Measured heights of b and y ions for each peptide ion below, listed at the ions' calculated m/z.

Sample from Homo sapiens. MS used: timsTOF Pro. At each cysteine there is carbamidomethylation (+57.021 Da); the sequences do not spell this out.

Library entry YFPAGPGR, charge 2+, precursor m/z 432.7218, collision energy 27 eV
329.193 | 710 <y3>; 386.215 | 981 <y4>; 408.192 | 252 <b3>; 457.252 | 589 <y5>; 536.250 | 598 <b5>; 554.305 | 1000 <y6>; 701.373 | 841 <y7>

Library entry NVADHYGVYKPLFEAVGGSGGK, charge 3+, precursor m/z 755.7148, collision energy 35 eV
285.156 | 684 <b3>; 561.299 | 737 <y7>; 574.280 | 956 <b10^2+>; 632.336 | 1000 <y8>; 700.305 | 886 <b6>; 757.326 | 333 <b7>; 761.379 | 430 <y9>; 783.420 | 579 <y16^2+>
817.404 | 167 <b14^2+>; 856.395 | 693 <b8>; 864.951 | 763 <y17^2+>; 908.447 | 518 <y10>; 1019.458 | 553 <b9>; 1026.513 | 763 <y20^2+>; 1118.584 | 605 <y12>; 1147.553 | 938 <b10>

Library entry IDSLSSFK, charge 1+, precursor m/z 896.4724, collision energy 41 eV
381.213 | 581 <y3>; 581.329 | 467 <y5>; 603.298 | 1000 <b6>; 668.361 | 1000 <y6>; 750.367 | 238 <b7>

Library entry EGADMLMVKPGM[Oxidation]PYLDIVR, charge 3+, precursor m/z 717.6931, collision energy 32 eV
373.135 | 512 <b4>; 387.271 | 494 <y3>; 502.298 | 541 <y4>; 504.176 | 53 <b5>; 588.808 | 529 <y10^2+>; 615.382 | 547 <y5>; 617.260 | 506 <b6>; 652.855 | 518 <y11^2+>
687.317 | 477 <b13^2+>; 702.389 | 688 <y12^2+>; 767.910 | 365 <y13^2+>; 778.446 | 424 <y6>; 824.452 | 800 <y14^2+>; 875.499 | 1000 <y7>; 882.904 | 124 <b16^2+>; 889.972 | 806 <y15^2+>
947.485 | 665 <y16^2+>; 1011.515 | 323 <y18^2+>; 1176.608 | 565 <y10>; 1304.703 | 276 <y11>; 1534.812 | 459 <y13>

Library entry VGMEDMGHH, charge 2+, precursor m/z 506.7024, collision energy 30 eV
293.136 | 390 <y2>; 350.157 | 447 <y3>; 481.198 | 408 <y4>; 596.225 | 631 <y5>; 725.267 | 1000 <y6>; 856.308 | 456 <y7>; 857.328 | 276 <b8>; 913.329 | 645 <y8>

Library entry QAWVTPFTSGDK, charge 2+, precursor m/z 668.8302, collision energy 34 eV
319.161 | 434 <y3>; 386.182 | 241 <b3>; 406.193 | 266 <y4>; 485.251 | 266 <b4>; 507.241 | 237 <y5>; 654.309 | 179 <y6>; 751.362 | 997 <y7>; 852.410 | 1000 <y8>
931.467 | 358 <b8>; 951.478 | 252 <y9>; 1137.557 | 365 <y10>; 1208.595 | 365 <y11>

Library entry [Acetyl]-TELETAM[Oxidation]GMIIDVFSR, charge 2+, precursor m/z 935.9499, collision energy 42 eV
386.192 | 904 <b3>; 409.219 | 702 <y3>; 515.235 | 490 <b4>; 616.282 | 250 <b5>; 623.315 | 212 <y5>; 687.320 | 212 <b6>; 736.399 | 192 <y6>; 849.483 | 1000 <y7>
891.376 | 202 <b8>; 980.523 | 336 <y8>; 1037.545 | 183 <y9>; 1135.501 | 702 <b10>; 1184.580 | 356 <y10>; 1255.617 | 385 <y11>; 1356.665 | 471 <y12>

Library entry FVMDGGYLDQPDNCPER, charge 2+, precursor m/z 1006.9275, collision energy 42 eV
247.144 | 504 <b2>; 378.185 | 718 <b3>; 401.214 | 542 <y3>; 493.212 | 794 <b4>; 550.233 | 153 <b5>; 561.245 | 1000 <y4>; 675.288 | 595 <y5>; 770.318 | 435 <b7>
790.315 | 382 <y6>; 883.402 | 397 <b8>; 887.368 | 710 <y7>; 998.429 | 992 <b9>; 1015.426 | 618 <y8>; 1126.487 | 76 <b10>; 1130.453 | 92 <y9>; 1243.537 | 656 <y10>
1406.600 | 718 <y11>

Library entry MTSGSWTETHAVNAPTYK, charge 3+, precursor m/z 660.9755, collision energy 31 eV
411.224 | 245 <y3>; 500.764 | 452 <y9^2+>; 508.277 | 486 <y4>; 579.314 | 531 <y5>; 666.333 | 361 <y12^2+>; 693.357 | 336 <y6>; 751.308 | 149 <b7>; 759.373 | 324 <y13^2+>
792.425 | 245 <y7>; 802.889 | 378 <y14^2+>; 831.400 | 535 <y15^2+>; 863.462 | 303 <y8>; 874.916 | 1000 <y16^2+>; 880.351 | 170 <b8>; 925.439 | 490 <y17^2+>; 1000.521 | 291 <y9>
1101.569 | 461 <y10>; 1230.611 | 299 <y11>

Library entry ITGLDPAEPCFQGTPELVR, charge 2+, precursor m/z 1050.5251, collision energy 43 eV
385.245 | 341 <b4>; 500.271 | 1000 <b5>; 613.367 | 659 <y5>; 771.436 | 419 <y7>; 797.404 | 449 <b8>; 1046.563 | 174 <y9>; 1303.646 | 449 <y11>

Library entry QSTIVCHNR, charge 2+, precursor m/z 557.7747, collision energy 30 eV
426.221 | 739 <y3>; 586.251 | 1000 <y4>; 685.320 | 771 <y5>; 798.404 | 549 <y6>; 826.388 | 333 <b7>; 899.452 | 542 <y7>; 986.484 | 601 <y8>